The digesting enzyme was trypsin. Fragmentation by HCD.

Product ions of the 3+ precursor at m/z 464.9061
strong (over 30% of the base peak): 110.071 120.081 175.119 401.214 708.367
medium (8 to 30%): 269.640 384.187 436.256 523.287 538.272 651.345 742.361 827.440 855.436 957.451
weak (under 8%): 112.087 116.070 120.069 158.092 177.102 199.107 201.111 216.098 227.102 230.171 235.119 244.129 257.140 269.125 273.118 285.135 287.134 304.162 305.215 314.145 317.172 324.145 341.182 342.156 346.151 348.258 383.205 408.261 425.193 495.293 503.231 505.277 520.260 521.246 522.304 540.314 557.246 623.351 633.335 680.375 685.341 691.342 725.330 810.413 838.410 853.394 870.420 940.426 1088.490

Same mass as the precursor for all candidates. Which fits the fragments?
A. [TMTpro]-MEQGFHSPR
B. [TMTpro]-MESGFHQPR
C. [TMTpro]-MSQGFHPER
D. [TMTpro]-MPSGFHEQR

C

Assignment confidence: high, 99%
Ion assignments: 110.071 H immonium, 112.087 R-NH3 immonium, 120.081 F immonium, 158.092 y1-NH3, 175.119 y1, 199.107 internal PE-CO, 201.111 y3^2+, 216.098 internal SQ, 227.102 internal PE, 235.119 internal HP, 257.140 internal FH-CO, 269.640 y4^2+, 273.118 internal SQG, 285.135 internal FH, 287.134 y2-NH3, 304.162 y2, 305.215 tag ion, 342.156 internal GFH, 383.205 y3-H2O, 384.187 y3-NH3, 401.214 y3, 408.261 a1, 436.256 b1, 495.293 a2, 505.277 b2-H2O, 520.260 y4-H2O, 521.246 y4-NH3, 523.287 b2, 538.272 y4, 623.351 a3, 633.335 b3-H2O, 651.345 b3, 680.375 a4, 685.341 y5, 691.342 b4-NH3, 708.367 b4, 725.330 y6-NH3, 742.361 y6, 827.440 a5, 838.410 b5-NH3, 853.394 y7-NH3, 855.436 b5, 870.420 y7, 940.426 y8-NH3, 957.451 y8